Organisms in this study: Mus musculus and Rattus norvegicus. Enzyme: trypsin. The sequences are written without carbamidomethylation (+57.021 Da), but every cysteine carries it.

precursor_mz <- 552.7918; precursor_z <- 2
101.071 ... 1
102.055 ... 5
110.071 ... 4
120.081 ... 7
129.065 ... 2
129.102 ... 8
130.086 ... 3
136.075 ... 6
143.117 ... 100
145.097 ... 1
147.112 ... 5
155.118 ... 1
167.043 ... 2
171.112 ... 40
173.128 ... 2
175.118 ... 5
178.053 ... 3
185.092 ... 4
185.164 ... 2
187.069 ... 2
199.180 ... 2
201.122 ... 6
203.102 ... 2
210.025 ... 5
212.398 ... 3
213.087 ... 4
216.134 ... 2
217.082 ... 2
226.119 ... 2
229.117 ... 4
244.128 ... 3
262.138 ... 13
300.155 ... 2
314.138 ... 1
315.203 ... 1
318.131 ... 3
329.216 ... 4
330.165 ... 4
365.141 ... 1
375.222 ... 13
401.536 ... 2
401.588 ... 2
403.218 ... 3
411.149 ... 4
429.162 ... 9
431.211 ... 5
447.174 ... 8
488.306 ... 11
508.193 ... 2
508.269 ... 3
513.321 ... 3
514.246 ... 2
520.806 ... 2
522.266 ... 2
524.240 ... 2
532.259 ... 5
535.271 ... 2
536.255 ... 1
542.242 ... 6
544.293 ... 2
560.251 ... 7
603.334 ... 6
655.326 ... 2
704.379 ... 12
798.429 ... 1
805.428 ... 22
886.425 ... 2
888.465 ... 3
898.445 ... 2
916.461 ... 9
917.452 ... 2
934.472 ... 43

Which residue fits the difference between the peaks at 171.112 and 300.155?
The spacing of 129.043 matches glutamate (E), whose residue mass is 129.043.

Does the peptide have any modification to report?
Yes, this peptide carries formylation on S9.

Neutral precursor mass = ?
1103.569 Da, calculated as (m/z − 1.00728) × 2.

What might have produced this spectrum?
{"AVETTDIIS(+27.99)K": "high"}

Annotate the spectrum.
102.055 = imm E, 129.102 = y1-H2O, 130.086 = y1-NH3, 143.117 = a2, 147.112 = y1, 171.112 = b2, 185.092 = int TT-H2O, 201.122 = int VE-CO, 203.102 = int TT, 217.082 = int TD, 229.117 = int VE, 244.128 = y2-H2O, 262.138 = y2, 300.155 = b3, 318.131 = int TTD, 330.165 = int VET, 375.222 = y3, 403.218 = y7++, 431.211 = int VETT, 447.174 = int ETTD, 488.306 = y4, 508.269 = y9-H2O++, 603.334 = y5, 704.379 = y6, 805.428 = y7, 916.461 = y8-H2O, 917.452 = y8-NH3, 934.472 = y8